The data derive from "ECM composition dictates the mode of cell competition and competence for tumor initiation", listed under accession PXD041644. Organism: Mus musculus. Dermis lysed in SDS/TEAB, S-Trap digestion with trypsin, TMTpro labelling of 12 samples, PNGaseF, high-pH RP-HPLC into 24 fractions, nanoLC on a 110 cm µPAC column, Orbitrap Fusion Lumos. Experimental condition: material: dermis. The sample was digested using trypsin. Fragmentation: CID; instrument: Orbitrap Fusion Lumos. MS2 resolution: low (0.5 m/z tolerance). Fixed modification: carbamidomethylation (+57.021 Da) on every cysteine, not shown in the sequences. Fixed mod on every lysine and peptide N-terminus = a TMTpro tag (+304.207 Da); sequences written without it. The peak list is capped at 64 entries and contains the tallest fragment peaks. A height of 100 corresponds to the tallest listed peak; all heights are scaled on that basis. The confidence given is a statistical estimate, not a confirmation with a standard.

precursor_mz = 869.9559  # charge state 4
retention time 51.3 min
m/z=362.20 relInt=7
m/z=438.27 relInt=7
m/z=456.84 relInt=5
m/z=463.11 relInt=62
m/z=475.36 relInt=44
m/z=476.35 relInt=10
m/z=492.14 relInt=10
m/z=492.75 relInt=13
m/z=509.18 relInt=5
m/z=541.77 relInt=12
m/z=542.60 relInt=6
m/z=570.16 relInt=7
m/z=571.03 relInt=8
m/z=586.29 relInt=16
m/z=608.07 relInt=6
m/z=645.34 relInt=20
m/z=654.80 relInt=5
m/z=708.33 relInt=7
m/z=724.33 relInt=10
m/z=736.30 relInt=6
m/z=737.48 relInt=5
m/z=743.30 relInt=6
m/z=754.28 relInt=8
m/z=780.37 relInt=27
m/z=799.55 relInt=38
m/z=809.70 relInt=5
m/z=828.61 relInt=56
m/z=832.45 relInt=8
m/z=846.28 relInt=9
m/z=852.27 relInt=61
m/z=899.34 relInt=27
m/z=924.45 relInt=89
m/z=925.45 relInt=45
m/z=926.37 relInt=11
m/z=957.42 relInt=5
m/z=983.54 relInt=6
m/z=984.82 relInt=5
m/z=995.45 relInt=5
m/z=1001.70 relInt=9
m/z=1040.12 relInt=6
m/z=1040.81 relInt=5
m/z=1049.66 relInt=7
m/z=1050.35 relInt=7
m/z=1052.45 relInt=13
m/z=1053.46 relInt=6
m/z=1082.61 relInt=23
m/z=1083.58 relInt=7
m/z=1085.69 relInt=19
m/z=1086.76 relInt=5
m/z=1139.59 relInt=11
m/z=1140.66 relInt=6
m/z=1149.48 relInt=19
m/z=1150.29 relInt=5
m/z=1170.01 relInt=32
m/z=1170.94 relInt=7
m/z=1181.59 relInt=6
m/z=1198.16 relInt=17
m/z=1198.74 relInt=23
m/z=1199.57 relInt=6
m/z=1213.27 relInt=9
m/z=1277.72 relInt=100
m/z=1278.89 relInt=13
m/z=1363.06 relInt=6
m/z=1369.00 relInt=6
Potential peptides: {"GLP[+15.9949]GPP[+15.9949]GAVGPAGKDGEAGAQGAP[+15.9949]GPAGPAGER": "favoured"}
Precursor neutral mass: 3475.794 Da
Matched peaks: b1 (362.20), b2 (475.36), b2 M+1 (476.35), b9++ (541.77), y6 (586.29), b4 (645.34), y15++ (654.80), y21+++ or b5-H2O (724.33), y8-H2O (736.30), y8 (754.28), y23+++ (780.37), y24+++ (799.55), b14++ (899.34), y10 (924.45), y10 M+1 (925.45), b8 (983.54), y11 (995.45), y31+++ (1001.70), b17++ (1049.66), y12 (1052.45), y12 M+1 (1053.46), b9 (1082.61), b9 M+1 (1083.58), y21++ (1085.69), b10 (1139.59), b10 M+1 (1140.66), b20++ (1149.48), y23++ (1170.01), y24++ (1198.16), b21++ (1213.27)